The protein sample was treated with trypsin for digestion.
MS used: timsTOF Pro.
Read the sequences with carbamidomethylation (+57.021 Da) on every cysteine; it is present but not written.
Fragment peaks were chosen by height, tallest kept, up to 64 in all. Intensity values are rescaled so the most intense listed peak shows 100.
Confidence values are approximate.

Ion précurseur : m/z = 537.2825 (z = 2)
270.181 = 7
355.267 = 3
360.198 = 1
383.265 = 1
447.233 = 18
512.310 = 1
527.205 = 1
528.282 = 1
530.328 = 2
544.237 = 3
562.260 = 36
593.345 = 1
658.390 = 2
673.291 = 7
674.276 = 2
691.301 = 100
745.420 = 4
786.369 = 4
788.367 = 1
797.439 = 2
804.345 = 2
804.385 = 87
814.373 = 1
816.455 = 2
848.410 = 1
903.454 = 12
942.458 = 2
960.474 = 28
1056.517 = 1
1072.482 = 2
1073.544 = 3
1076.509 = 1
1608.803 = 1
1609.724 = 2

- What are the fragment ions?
  - 360.20: y3 +ANR
- 447.23: y4 +S
- 562.26: y5 +D
- 691.30: y6 +E
- 804.39: y7 +I
- 903.45: y8 +V
- 960.47: y9 +G
- 270.18: b3 +LGV
- 383.27: b4 +I
- 512.31: b5 +E
- 673.29: y6-18
- 674.28: y6-17
- 786.37: y7-18
- 942.46: y9-18
- 528.28: p-18^2

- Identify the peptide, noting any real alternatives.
  LGVIEDSANR 99%

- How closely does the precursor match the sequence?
  The calculated m/z comes out at 537.2829, for an error of -0.8 ppm.

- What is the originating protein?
  Histidine kinase/HSP90-like ATPase domain-containing protein (EDS130_LOCUS9389, A0A813Z1U4, Adineta ricciae), residues 508 to 517; it is shared, with other genes numbering 7.

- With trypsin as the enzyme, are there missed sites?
  Zero.